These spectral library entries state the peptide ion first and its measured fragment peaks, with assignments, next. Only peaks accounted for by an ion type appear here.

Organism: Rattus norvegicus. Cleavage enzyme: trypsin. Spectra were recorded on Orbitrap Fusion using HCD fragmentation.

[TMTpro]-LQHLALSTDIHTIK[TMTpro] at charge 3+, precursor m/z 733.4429
> 221.103: 8 internal-HT-H2O
> 223.155: 8 internal-HL-CO
> 239.114: 12 internal-HT
> 251.150: 23 internal-HL
> 266.125: 7 internal-QH
> 305.214: 26 cleaved tag
> 342.211: 76 b3²⁺
> 390.304: 11 a1
> 392.754: 34 y4-H2O²⁺
> 398.753: 64 b4²⁺
> 401.759: 18 y4²⁺
> 418.299: 26 b1
> 434.272: 77 b5²⁺
> 451.320: 100 y1
> 490.814: 17 b6²⁺
> 525.325: 11 b7-H2O²⁺
> 534.331: 8 b7²⁺
> 546.357: 54 b2
> 564.404: 60 y2
> 633.363: 15 b9-H2O²⁺
> 642.367: 82 b9²⁺
> 647.441: 8 y3-H2O
> 655.421: 11 a3
> 665.451: 67 y3
> 683.415: 40 b3
> 768.505: 9 a4
> 784.500: 7 y4-H2O
> 796.500: 24 b4
> 802.510: 29 y4
> 808.956: 8 b12-H2O²⁺
> 817.962: 9 b12²⁺
> 867.536: 21 b5
> 915.594: 9 y5
> 980.621: 12 b6
> 1283.727: 29 b9
> 1396.809: 7 b10
> 1402.821: 5 y10
How sure: confident